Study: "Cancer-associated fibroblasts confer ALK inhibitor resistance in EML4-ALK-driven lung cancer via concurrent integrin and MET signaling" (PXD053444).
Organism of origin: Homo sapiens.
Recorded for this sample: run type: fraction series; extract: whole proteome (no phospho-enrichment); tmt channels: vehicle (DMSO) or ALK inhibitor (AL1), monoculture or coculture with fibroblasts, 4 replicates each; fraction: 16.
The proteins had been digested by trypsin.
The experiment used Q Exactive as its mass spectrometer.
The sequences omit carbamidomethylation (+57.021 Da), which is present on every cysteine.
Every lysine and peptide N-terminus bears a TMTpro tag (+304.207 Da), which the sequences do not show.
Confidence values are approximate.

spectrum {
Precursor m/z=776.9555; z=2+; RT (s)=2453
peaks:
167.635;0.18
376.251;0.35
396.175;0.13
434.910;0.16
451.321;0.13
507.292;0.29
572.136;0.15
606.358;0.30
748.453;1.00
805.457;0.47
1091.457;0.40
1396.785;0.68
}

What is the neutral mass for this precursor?
Computed: 1551.896 Da. Method: (m/z − 1.00728) × 2.

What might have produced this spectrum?
AMVAQPAEK [99%]

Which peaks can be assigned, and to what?
y1 +K = 451.321, y4 +PAE = 748.453, b1 +A = 376.251, b2 +M = 507.292, b3 +V = 606.358, b5 +AQ = 805.457

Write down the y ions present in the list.
y1 and y4.

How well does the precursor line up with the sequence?
Error +1.6 ppm vs. calculated m/z 776.9543.

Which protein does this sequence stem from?
Protein Niban 1 (NIBAN1, Q9BZQ8), residues 329 to 337.

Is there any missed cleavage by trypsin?
No missed cleavages.